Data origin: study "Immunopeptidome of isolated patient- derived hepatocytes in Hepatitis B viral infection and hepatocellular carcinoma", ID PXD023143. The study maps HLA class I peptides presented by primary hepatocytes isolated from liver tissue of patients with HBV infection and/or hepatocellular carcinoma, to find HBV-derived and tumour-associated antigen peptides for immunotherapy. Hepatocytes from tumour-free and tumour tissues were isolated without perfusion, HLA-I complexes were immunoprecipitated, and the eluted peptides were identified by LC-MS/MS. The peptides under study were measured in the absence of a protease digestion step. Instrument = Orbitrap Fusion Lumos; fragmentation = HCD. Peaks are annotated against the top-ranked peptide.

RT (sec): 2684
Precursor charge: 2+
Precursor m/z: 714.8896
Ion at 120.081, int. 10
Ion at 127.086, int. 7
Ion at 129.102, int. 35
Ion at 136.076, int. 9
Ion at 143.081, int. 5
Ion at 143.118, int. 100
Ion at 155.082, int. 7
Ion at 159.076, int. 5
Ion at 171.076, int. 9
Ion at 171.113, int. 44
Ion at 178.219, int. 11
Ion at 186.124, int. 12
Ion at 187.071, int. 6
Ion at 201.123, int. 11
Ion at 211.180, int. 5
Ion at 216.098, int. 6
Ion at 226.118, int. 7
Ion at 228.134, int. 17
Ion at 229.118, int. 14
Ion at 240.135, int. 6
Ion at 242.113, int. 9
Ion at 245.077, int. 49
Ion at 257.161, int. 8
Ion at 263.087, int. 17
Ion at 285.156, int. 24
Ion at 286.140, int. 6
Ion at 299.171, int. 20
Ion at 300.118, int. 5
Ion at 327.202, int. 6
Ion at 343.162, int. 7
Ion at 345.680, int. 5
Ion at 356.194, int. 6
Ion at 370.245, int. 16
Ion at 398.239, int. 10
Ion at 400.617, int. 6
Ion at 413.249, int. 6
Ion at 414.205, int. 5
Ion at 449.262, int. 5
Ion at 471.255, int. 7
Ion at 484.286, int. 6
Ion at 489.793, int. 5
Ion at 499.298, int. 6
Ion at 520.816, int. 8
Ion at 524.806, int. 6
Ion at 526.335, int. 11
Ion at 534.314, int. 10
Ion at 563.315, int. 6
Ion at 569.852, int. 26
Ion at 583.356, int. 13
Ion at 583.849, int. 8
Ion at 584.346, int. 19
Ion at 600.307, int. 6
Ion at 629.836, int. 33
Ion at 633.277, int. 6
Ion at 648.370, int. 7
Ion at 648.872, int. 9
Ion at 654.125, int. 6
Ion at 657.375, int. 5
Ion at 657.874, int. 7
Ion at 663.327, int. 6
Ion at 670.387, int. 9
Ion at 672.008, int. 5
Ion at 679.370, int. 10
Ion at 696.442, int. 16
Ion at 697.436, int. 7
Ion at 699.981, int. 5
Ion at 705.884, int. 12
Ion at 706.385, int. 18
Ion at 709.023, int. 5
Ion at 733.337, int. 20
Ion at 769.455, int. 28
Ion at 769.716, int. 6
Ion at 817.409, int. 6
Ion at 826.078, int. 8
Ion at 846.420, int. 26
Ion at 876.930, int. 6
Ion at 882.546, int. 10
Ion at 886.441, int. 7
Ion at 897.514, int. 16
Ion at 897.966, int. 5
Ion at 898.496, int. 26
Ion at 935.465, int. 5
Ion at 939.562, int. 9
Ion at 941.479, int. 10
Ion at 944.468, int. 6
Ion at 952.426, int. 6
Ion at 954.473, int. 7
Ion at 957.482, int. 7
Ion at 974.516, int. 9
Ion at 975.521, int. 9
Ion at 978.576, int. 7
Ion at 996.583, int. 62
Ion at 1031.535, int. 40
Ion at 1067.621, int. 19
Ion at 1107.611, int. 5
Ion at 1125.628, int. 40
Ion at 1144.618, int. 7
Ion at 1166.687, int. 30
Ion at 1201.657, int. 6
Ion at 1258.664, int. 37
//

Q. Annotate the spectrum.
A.
ion	m/z
a2	143.118
b11	996.583
y2-H2O	245.077
b2	171.113
y10	1031.535
y13	1258.664
y13^2	629.836
b13	1166.687
y8	846.420
b4	285.156
y7	733.337
b12	1067.621
precursor-H2O^2+i	706.385
b3	228.134
y2	263.087
a5	370.245
b8	696.442
internal VE	229.118
b7	583.356
internal GK	186.124
precursor-H2O^2	705.884
internal VE-CO	201.123
b5	398.239
b12^2	534.314
y14^2	679.370
y9+i	975.521
b14^2+i	648.872
y9	974.516
b13^2	583.849
a4	257.161
b14^2	648.370
y11	1144.618
b11-H2O	978.576
y9-NH3	957.482
internal DAV	286.140
internal VGGL	327.202
internal DA	187.071
b11-H2O^2	489.793
internal DA-CO	159.076

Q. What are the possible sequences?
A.
1. AVGGLGKLGKDAVED	0.99

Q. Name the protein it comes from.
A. Dermcidin (DCD, P81605), residues 76 to 90.

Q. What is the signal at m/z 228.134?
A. What appears at m/z 228.134 is b3, namely the first 3 residues (AVG), charge 1+.

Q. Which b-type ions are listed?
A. b2, b3, b4, b5, b7, b8, b11, b12, b13 and b14.